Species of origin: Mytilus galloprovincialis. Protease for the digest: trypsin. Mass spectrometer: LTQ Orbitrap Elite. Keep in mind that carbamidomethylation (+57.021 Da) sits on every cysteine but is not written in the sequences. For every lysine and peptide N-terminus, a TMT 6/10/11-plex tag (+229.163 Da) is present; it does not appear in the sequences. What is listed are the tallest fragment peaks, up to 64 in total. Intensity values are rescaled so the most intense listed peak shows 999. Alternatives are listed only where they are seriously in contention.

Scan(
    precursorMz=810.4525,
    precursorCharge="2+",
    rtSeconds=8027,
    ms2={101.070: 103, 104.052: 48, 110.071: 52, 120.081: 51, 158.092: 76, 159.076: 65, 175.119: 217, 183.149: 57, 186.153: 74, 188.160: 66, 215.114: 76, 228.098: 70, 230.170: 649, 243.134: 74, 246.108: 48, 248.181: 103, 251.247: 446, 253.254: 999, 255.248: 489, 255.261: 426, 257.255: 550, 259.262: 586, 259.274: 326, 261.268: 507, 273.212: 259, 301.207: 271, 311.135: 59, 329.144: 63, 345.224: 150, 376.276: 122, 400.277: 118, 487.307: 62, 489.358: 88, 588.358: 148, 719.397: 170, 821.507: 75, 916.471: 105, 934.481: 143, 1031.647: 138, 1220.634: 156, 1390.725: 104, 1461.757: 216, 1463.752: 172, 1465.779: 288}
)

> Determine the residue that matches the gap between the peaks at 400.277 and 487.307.
With a residue mass of 87.032, serine (S) matches the gap of 87.030.

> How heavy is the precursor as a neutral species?
1618.890 Da. Working: subtract the proton mass 1.00728 from the m/z, then multiply by 2.

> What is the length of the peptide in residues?
13 residues in total.

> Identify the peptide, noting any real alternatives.
1. AVSTMQSVIELGR: 99%

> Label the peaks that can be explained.
101.070 (imm(Q)), 104.052 (imm(M)), 158.092 (y1-NH3), 175.119 (y1), 215.114 (y2-NH3), 230.170 (intact tag), 273.212 (a1), 301.207 (b1), 345.224 (y3), 400.277 (b2), 487.307 (b3), 588.358 (b4), 719.397 (b5), 916.471 (b7-H2O), 934.481 (b7), 1220.634 (y11)

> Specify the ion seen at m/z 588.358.
Assignment for m/z 588.358: b4, i.e. the first 4 residues (AVST), charge 1+.

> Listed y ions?
y1, y3 and y11.

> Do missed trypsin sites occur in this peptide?
No, none.